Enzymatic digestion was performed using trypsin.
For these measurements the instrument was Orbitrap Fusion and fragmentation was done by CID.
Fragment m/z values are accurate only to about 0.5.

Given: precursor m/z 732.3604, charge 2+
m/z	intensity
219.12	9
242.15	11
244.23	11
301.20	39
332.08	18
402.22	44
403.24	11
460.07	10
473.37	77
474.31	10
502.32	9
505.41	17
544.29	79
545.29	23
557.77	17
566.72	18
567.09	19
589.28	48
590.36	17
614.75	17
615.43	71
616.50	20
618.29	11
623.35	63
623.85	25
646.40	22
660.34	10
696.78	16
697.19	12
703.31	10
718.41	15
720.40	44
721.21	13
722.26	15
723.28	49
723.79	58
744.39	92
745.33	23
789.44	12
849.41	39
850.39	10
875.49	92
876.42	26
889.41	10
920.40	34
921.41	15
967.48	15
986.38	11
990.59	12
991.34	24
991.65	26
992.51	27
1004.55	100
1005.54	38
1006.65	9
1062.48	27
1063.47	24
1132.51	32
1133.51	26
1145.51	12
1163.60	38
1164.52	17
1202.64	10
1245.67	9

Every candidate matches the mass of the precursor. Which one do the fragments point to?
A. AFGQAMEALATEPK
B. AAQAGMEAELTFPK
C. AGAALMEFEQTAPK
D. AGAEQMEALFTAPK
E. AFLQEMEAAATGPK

Candidate E. b and y ions that find a matching peak: 8 for A, 3 for B, 4 for C, 3 for D and 25 for E.

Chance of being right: 0.99
Interpreted peaks: y2 at 244.23, y3 at 301.20, y4 at 402.22, y5 at 473.37, y6 at 544.29, y7 at 615.43, y8 at 744.39, y9 at 875.49, y10 at 1004.55, y11 at 1132.51, y11^2+ at 566.72, y12 at 1245.67, y12^2+ at 623.35, y13^2+ at 696.78, b2 at 219.12, b3 at 332.08, b5 at 589.28, b6 at 720.40, b7 at 849.41, b8 at 920.40, b9 at 991.34, b10 at 1062.48, b11 at 1163.60, b6-NH3 at 703.31, b11-H2O at 1145.51, b12-H2O at 1202.64, prec-H2O^2+ at 723.79, y4 M+1 at 403.24, y5 M+1 at 474.31, y6 M+1 at 545.29, b5 M+1 at 590.36, y7 M+1 at 616.50, b6 M+1 at 721.21, y8 M+1 at 745.33, b7 M+1 at 850.39, y9 M+1 at 876.42, b8 M+1 at 921.41, y10 M+1 at 1005.54, y11 M+1 at 1133.51, b11 M+1 at 1164.52